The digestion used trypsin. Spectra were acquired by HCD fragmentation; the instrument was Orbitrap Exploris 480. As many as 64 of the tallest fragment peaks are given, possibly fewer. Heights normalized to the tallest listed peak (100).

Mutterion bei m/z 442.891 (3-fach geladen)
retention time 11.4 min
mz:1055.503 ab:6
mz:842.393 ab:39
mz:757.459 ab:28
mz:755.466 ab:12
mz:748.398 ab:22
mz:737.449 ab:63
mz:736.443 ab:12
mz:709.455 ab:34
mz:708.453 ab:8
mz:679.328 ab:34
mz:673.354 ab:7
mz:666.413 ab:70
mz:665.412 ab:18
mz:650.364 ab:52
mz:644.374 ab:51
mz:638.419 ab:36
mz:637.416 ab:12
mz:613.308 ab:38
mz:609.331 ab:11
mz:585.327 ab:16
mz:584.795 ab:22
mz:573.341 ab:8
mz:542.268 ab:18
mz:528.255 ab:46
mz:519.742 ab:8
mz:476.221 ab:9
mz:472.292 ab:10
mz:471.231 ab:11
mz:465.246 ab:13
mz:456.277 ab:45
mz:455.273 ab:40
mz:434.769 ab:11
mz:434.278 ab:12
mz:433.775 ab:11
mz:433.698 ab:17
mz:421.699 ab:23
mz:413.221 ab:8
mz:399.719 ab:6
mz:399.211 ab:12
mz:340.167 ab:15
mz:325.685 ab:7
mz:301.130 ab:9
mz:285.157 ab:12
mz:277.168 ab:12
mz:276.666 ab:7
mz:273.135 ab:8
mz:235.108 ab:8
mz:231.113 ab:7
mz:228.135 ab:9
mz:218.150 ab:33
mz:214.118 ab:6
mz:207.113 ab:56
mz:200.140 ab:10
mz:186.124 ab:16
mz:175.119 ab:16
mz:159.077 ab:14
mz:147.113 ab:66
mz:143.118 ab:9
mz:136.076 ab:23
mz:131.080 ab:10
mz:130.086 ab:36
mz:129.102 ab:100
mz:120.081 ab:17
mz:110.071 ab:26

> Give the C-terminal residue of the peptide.
Arginine [R].

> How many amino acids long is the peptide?
Residues: 11.

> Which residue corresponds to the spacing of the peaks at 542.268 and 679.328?
Observed 137.060, residue mass 137.059, matched to histidine (H).

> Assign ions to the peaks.
175.119 -> y1; 413.221 -> y3; 542.268 -> y4; 679.328 -> y5; 340.167 -> y5 2+; 842.393 -> y6; 421.699 -> y6 2+; 471.231 -> y7 2+; 1055.503 -> y8; 528.255 -> y8 2+; 584.795 -> y9 2+; 613.308 -> y10 2+; 159.077 -> b2; 519.742 -> y8-NH3 2+; 131.080 -> a2; 285.157 -> internal-GIN; 110.071 -> immonium H; 136.076 -> immonium Y

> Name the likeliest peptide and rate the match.
TGINVYHETHR 0.99

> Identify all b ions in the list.
b2.

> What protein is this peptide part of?
Xylose isomerase domain-containing protein TIM barrel (Celly_2488, F0RI24, Cellulophaga lytica), residues 120 to 130.

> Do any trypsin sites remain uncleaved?
Zero.